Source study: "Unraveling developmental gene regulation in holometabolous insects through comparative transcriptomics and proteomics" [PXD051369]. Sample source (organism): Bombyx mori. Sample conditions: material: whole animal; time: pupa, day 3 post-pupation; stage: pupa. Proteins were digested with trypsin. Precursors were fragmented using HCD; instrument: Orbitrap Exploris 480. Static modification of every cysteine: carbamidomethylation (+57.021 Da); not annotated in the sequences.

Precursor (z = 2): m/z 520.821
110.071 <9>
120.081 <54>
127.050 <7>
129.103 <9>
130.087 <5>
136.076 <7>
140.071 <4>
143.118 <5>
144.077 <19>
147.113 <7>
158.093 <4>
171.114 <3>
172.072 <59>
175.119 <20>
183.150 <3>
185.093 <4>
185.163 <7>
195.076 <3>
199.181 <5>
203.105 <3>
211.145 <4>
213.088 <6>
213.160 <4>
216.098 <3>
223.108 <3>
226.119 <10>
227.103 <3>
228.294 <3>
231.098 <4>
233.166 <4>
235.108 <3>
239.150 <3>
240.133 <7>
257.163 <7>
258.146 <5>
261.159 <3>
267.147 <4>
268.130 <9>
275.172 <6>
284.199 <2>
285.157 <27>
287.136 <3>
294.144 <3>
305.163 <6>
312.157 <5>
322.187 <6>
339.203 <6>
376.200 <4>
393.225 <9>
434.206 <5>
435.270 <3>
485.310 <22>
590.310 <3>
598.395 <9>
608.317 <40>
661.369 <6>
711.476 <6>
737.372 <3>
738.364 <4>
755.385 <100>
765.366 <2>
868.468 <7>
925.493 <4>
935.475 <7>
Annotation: 129.10: y1-H2O; 130.09: y1-NH3; 147.11: y1; 203.11: a2; 213.09: b2-H2O; 231.10: b2; 257.16: y2-H2O; 258.15: y2-NH3; 275.17: y2; 312.16: b3-H2O; 485.31: y4; 598.40: y5; 711.48: y6
Proposed peptide: ETVILPIQK
Match confidence: 0.90
Alternatives: none close
Chemical formula: C48H85N11O14 | Bonds covered: 6 of 8 | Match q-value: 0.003 | Precursor neutral mass: 1039.627 Da | Order taken from the database: E1-T2, P6-I7
Apparently also in the isolation window: NGIFSQAFR, 2+, precursor 520.27. Ions: 172.07: b2; 175.12: y1; 285.16: b3; 322.19: y2; 393.23: y3; 608.32: y5; 755.39: y6; 868.47: y7; 925.49: y8